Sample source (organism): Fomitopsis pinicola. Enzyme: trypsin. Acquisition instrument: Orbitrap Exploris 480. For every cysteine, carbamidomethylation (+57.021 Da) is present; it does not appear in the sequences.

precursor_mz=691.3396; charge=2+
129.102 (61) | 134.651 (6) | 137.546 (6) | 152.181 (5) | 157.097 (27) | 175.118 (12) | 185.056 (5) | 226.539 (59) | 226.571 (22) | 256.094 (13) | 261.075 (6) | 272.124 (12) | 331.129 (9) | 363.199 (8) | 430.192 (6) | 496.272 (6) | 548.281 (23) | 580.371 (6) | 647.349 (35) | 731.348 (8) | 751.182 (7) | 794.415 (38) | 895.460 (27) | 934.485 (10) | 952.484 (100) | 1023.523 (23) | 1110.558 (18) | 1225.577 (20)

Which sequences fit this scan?
  GVDSAGTFVNASTR (confidence 99%)

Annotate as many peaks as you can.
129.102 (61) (a(2)) | 134.651 (6) (unassigned) | 137.546 (6) (unassigned) | 152.181 (5) (unassigned) | 157.097 (27) (b(2)) | 175.118 (12) (y(1)) | 185.056 (5) (unassigned) | 226.539 (59) (unassigned) | 226.571 (22) (unassigned) | 256.094 (13) (unassigned) | 261.075 (6) (unassigned) | 272.124 (12) (b(3)) | 331.129 (9) (unassigned) | 363.199 (8) (y(3)) | 430.192 (6) (b(5)) | 496.272 (6) (unassigned) | 548.281 (23) (y(5)) | 580.371 (6) (unassigned) | 647.349 (35) (y(6)) | 731.348 (8) (unassigned) | 751.182 (7) (unassigned) | 794.415 (38) (y(7)) | 895.460 (27) (y(8)) | 934.485 (10) (y(9)-H2O) | 952.484 (100) (y(9)) | 1023.523 (23) (y(10)) | 1110.558 (18) (y(11)) | 1225.577 (20) (y(12))